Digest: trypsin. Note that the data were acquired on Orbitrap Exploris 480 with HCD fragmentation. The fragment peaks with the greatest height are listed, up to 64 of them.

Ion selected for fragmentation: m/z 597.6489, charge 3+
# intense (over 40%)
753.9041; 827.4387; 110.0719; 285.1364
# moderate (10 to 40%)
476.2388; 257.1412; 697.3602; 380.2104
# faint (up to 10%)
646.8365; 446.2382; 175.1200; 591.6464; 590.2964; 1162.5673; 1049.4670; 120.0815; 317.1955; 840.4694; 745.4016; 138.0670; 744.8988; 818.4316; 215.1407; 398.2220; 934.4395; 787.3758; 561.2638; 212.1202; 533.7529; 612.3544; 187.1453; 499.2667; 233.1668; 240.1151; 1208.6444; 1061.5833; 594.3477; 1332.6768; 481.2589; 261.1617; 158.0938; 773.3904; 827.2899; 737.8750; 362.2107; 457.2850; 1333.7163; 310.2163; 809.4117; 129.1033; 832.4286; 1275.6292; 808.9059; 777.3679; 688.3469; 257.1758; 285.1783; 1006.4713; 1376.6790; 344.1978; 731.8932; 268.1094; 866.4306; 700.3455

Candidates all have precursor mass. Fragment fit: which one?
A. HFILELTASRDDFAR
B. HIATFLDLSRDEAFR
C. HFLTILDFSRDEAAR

Selected: C, HFLTILDFSRDEAAR. Count the b and y ions that match: 8 for A, 4 for B and 19 for C.

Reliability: 99%
Annotation:
- y13++, 753.9041
- y14++, 827.4387
- H immonium, 110.0719
- b2, 285.1364
- y8++, 476.2388
- a2, 257.1412
- y12++, 697.3602
- b3-H2O, 380.2104
- y11++, 646.8365
- y4, 446.2382
- y1, 175.1200
- precursor-H2O+++, 591.6464
- y10++, 590.2964
- y9-NH3, 1049.4670
- F immonium, 120.0815
- y3, 317.1955
- b7, 840.4694
- y13-H2O++ iso1, 745.4016
- y13-H2O++, 744.8988
- y14-H2O++, 818.4316
- int LT, 215.1407
- b3, 398.2220
- y8-NH3, 934.4395
- y7-NH3, 787.3758
- y5, 561.2638
- y9++, 533.7529
- b5, 612.3544
- int LT-CO, 187.1453
- b4, 499.2667
- int FL-CO, 233.1668
- b5-H2O, 594.3477
- b4-H2O, 481.2589
- int FL, 261.1617
- y1-NH3, 158.0938
- b13++, 773.3904
- b12++, 737.8750
- int FLT, 362.2107
- b14++ iso1, 809.4117
- y11-NH3, 1275.6292
- b14++, 808.9059
- y12-NH3, 1376.6790
- int FLT-H2O, 344.1978
- y6-NH3, 700.3455